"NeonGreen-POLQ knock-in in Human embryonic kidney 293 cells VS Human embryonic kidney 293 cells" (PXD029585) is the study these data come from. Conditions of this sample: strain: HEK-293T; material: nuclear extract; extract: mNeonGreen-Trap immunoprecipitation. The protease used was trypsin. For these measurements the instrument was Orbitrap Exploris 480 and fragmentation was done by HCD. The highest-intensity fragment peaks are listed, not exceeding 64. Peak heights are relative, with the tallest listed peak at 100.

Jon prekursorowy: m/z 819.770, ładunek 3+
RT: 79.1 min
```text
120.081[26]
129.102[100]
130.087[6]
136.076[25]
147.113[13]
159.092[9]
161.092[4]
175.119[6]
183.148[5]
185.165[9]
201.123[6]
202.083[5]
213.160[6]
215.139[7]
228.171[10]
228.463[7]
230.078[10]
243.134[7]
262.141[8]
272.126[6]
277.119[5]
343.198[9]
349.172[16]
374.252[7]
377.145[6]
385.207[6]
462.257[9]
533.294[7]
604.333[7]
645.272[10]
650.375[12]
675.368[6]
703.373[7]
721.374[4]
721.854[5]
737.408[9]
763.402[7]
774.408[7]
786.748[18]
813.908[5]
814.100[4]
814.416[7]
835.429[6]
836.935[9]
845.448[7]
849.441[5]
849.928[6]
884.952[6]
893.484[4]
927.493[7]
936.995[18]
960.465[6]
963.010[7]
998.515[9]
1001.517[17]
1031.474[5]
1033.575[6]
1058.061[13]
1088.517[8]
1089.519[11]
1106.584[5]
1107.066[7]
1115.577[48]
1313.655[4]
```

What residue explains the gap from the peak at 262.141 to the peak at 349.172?
Gap 87.031: serine (S), residue mass 87.032.

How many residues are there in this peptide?
22 residues long.

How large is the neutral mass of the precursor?
2456.288 Da, from (m/z − 1.00728) × 3.

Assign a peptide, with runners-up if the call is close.
VKDLESLFHRSEVELAAALSDK
Reliability: very strong

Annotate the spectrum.
129.102 y1-H2O, 1115.577 y20²⁺, 120.081 imm F, 786.748 y21³⁺, 936.995 y17²⁺, 1001.517 y18²⁺, 349.172 y3, 147.113 y1, 1058.061 y19²⁺, 228.171 b2, 836.935 y15²⁺, 462.257 y4, 343.198 b3, 262.141 y2, 1107.066 y20-NH3²⁺, 604.333 y6, 533.294 y5, 963.010 b17²⁺, 927.493 b16²⁺, 243.134 internal-LE, 763.402 y14²⁺, 215.139 internal-LE-CO, 130.087 y1-NH3, 675.368 y7, 385.207 internal-ELAA, 835.429 b14²⁺, 201.123 internal-SL, 893.484 y16²⁺, 721.374 b12²⁺, 814.100 precursor-NH3³⁺